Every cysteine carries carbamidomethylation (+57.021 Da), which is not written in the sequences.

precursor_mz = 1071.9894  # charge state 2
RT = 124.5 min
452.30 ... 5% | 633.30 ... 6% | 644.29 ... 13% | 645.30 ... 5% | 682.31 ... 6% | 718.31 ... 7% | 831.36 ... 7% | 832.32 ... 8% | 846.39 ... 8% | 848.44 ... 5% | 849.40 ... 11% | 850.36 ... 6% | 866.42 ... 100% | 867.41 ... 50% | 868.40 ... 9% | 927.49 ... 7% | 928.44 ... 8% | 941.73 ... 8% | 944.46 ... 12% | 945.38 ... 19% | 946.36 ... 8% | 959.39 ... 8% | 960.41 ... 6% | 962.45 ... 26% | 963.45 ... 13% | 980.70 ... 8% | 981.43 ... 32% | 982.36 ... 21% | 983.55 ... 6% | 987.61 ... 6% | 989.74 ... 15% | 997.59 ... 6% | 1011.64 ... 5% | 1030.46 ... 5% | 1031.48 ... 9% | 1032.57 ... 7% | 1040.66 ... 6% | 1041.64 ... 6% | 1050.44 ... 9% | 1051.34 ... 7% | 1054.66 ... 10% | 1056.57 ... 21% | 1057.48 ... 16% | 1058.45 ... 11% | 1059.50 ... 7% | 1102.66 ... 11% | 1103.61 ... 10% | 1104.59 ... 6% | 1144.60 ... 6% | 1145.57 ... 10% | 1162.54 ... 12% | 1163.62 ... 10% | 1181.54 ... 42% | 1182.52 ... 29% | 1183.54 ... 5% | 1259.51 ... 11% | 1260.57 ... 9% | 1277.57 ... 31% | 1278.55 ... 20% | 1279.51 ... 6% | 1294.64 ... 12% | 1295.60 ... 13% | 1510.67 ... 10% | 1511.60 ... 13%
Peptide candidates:
#1 FNEELSEILSDPSDDTKGF (prob. 99%)
Mods: none
Formula: C93H139N21O37
Precursor mass error: +0.1 ppm
Share of listed intensity explained: 64%
Bonds covered: 7 of 18
Protein: Desmoplakin (DSP, P15924)
Location: 2397-2415
Residues whose order the peaks leave open: F1-L5, S6-E7, L9-S10, P12-S13, T16-F19
Ions assigned:
y4	452.30
y6	682.31
y8	866.42
y9	981.43
y11	1181.54
y12	1294.64
y14	1510.67
b5	633.30
b7	849.40
b8	962.45
b10	1162.54
b11	1277.57
y8-18	848.44
y10-18	1050.44
b7-18	831.36
b7-17	832.32
b8-18	944.46
b8-17	945.38
b10-18	1144.60
b10-17	1145.57
b11-18	1259.51
b18^2+ or y18-18^2+	989.74
b7 M+1	850.36
y8 M+1	867.41
b8-17 M+1	946.36
y9 M+1	982.36
b10 M+1	1163.62
y11 M+1	1182.52
b11 M+1	1278.55

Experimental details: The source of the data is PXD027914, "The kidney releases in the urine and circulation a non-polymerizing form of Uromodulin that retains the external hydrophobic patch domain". The sample under study is from Homo sapiens. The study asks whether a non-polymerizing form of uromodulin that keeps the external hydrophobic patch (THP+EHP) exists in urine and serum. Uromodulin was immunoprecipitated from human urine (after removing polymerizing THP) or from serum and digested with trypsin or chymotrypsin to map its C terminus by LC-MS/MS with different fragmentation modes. Experimental condition: method: Orbitrap Fusion Lumos, chymotrypsin digest, CID. The peptides come from proteins digested with chymotrypsin. Dissociation method: CID. Fragment tolerance: 0.5 m/z.